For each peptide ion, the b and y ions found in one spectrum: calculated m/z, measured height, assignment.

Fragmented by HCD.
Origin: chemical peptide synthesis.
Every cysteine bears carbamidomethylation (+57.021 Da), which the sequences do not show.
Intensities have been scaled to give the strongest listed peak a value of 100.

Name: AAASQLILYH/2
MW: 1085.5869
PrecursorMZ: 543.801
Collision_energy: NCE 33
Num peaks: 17
143.081 69 b2
156.077 100 y1
214.119 21 b3
301.151 3 b4
319.140 60 y2
393.729 2 y6++
429.209 4 b5
432.224 45 y3
437.245 2 y7++
542.293 4 b6
545.308 39 y4
655.377 2 b7
658.392 36 y5
786.451 9 y6
873.483 23 y7
944.520 16 y8
1015.557 2 y9

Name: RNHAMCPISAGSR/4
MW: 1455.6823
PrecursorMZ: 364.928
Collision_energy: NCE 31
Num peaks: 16
175.119 14 y1
195.608 2 y4++
204.609 10 b3++
240.127 38 b4++
262.151 4 y2
271.151 4 b2
305.648 27 b5++
319.172 26 y3
385.663 52 b6++
390.210 25 y4
408.210 18 b3
434.189 2 b7++
477.242 100 y5
479.247 27 b4
610.288 33 b5
770.318 11 b6

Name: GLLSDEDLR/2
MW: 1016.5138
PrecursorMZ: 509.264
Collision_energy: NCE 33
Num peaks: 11
171.113 23 b2
175.119 6 y1
284.197 6 b3
288.203 43 y2
371.229 2 b4
403.230 5 y3
424.211 3 y7++
532.273 15 y4
647.299 28 y5
734.332 100 y6
847.416 45 y7

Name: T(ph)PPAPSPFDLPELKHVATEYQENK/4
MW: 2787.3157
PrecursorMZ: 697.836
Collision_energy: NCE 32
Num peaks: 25
147.113 17 y1
261.156 17 y2
390.198 5 y3
518.257 6 y4
562.621 27 y14+++
600.316 13 y15+++
609.791 9 y10++
681.320 10 y5
720.032 12 y18+++
730.381 11 y12++
781.394 25 y20+++
794.902 7 y13++
805.073 5 y21+++
810.363 10 y6
837.424 8 y22+++
843.428 100 y14++
899.970 15 y15++
911.411 14 y7
957.484 34 y16++
982.448 19 y8
1079.544 17 y18++
1081.516 10 y9
1123.060 8 y19++
1171.587 10 y20++
1218.575 11 y10

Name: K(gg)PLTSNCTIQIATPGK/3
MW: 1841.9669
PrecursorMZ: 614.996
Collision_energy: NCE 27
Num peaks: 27
147.113 15 y1
204.134 10 y2
301.187 97 y3
340.198 6 b2
357.711 5 y7++
378.206 4 b6++
402.235 34 y4
453.282 8 b3
458.221 11 b7++
473.272 39 y5
508.745 17 b8++
554.330 7 b4
565.287 6 b9++
586.356 53 y6
629.316 24 b10++
641.362 9 b5
685.858 9 b11++
714.414 100 y7
755.405 17 b6
771.901 6 b13++
827.499 39 y8
915.435 9 b7
928.546 13 y9
1016.483 24 b8
1088.577 7 y10
1129.567 16 b9
1257.626 5 b10

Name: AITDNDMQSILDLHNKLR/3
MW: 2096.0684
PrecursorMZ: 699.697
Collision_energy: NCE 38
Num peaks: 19
175.119 48 y1
185.128 57 b2
286.176 4 b3
288.203 25 y2
334.204 6 y5++
390.746 9 y6++
416.298 17 y3
504.801 18 y8++
530.341 44 y4
561.343 6 y9++
667.400 71 y5
734.409 16 y12++
780.484 100 y6
791.922 6 y13++
895.511 74 y7
1008.595 93 y8
1121.679 41 y9
1208.711 70 y10
1336.770 24 y11

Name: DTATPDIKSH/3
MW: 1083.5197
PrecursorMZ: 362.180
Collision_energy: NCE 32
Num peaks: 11
156.077 50 y1
217.082 12 b2
242.648 23 y4++
243.109 58 y2
300.161 4 y5++
348.687 100 y6++
371.204 47 y3
399.211 10 y7++
484.288 32 y4
599.315 48 y5
696.367 26 y6

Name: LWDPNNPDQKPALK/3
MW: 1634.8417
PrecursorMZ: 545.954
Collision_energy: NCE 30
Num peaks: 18
147.113 10 y1
260.197 5 y2
300.171 22 b2
415.198 9 b3
428.287 25 y4
448.764 9 y8++
505.785 5 y9++
556.382 4 y5
562.807 7 y10++
611.333 100 y11++
668.846 52 y12++
684.440 8 y6
740.336 1 b6
761.886 16 y13++
799.467 5 y7
896.520 35 y8
1010.563 8 y9
1124.606 4 y10

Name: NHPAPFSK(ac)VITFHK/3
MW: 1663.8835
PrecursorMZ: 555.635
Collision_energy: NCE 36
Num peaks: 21
147.113 16 y1
252.109 100 b2
259.130 7 b5++
284.172 68 y2
323.190 3 y5++
420.199 82 b4
431.240 30 y3
501.293 2 y8++
532.288 66 y4
574.827 3 y9++
623.353 29 y10++
645.372 89 y5
664.320 33 b6
744.440 57 y6
751.352 23 b7
914.546 14 y7
921.458 23 b8
1001.578 30 y8
1020.526 11 b9
1148.646 5 y9
1245.699 13 y10